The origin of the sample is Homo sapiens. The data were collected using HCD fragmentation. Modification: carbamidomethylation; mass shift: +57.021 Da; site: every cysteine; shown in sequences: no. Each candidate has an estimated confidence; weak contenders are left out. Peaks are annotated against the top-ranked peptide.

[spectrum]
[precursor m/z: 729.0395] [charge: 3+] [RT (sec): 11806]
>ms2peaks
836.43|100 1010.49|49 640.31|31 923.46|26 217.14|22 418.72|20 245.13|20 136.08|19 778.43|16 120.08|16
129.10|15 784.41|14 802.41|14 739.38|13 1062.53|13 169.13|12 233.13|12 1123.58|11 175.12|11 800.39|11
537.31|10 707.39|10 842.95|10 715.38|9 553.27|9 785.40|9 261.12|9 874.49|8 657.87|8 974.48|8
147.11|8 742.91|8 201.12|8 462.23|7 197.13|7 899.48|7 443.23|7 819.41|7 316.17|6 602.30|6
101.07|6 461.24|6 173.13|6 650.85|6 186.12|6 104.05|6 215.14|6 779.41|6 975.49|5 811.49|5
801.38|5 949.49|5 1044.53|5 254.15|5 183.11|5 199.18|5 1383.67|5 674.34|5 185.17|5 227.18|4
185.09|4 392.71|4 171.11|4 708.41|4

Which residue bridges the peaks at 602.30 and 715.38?
Difference 113.08, in line with leucine or isoleucine (L/I) (residue mass 113.08).

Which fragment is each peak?
  175.12 y1 +R
  553.27 y4 +SYQ
  640.31 y5 +S
  739.38 y6 +V
  836.43 y7 +P
  418.72 y7^2+
  923.46 y8 +S
  462.23 y8^2+
  1010.49 y9 +S
  1123.58 y10 +L
  245.13 b2 +ML
  316.17 b3 +A
  602.30 b6 +QSA
  715.38 b7 +L
  802.41 b8 +S
  1062.53 b10 +PY
  819.41 y7-NH3
  784.41 b8-H2O
  217.14 a2
  169.13 internal PV-CO
  173.13 internal LS-CO
  183.11 internal LS-H2O
  185.09 internal SP
  197.13 internal PV
  201.12 internal LS
  233.13 internal PY-CO
  261.12 internal PY
  461.24 internal LSPY
  101.07 imm. Q
  104.05 imm. M
  136.08 imm. Y

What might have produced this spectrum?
{"MLAQSALSPYLSSPVSSYQR": "99%"}

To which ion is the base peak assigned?
m/z 836.43 is y7: the last 7 residues (PVSSYQR), charge 1+.

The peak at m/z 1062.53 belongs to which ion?
The ion b10 accounts for m/z 1062.53: the first 10 residues (MLAQSALSPY), charge 1+.

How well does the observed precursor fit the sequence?
Compared with the calculated m/z (729.0368), the error amounts to +3.7 ppm.

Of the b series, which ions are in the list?
b2, b3, b6, b7, b8 and b10.